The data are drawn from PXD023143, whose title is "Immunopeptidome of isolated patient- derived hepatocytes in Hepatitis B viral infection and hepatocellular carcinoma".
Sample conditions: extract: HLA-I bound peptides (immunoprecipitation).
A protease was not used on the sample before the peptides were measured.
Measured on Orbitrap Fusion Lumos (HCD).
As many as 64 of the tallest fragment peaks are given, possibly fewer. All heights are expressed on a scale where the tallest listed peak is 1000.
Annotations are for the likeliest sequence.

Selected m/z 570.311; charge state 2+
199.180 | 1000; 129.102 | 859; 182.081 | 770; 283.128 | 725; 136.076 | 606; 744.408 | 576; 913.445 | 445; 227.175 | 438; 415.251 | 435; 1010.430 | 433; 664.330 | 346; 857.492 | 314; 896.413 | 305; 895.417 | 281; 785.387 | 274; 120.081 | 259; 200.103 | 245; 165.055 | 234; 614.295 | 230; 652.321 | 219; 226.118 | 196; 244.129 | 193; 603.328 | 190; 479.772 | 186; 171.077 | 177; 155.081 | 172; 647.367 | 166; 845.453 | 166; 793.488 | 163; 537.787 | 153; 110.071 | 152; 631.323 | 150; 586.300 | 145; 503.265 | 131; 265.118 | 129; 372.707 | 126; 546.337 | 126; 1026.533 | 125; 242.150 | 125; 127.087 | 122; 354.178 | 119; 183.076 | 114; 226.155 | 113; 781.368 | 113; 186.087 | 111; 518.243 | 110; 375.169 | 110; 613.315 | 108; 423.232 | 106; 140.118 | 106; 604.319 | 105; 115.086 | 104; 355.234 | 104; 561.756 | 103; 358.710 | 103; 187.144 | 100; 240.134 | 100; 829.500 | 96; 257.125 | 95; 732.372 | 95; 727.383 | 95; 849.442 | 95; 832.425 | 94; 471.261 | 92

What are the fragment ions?
136.076 = imm. Y | 182.081 = y_1 | 199.180 = a_2 | 227.175 = b_2 | 242.150 = int(LQ) | 265.118 = y_2-H2O | 283.128 = y_2 | 355.234 = b_3 | 372.707 = b_6++ | 375.169 = int(M(ox)NI) | 471.261 = b_8-NH3++ | 479.772 = b_8++ | 503.265 = int(KM(ox)NI) | 518.243 = int(QKM(ox)N) | 727.383 = b_6-NH3 | 744.408 = b_6 | 785.387 = y_6 | 793.488 = b_7-CH4SO | 829.500 = a_7 | 849.442 = y_7-CH4SO | 857.492 = b_7 | 896.413 = y_7-NH3 | 913.445 = y_7 | 1026.533 = y_8

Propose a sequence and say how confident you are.
ILQKM(ox)NITY, 99%

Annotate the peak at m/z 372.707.
m/z 372.707 is assigned as b_6++, that is, the first 6 residues (ILQKMN), charge 2+.

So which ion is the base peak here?
The ion a_2 accounts for m/z 199.180: the first 2 residues (IL), charge 1+, minus CO.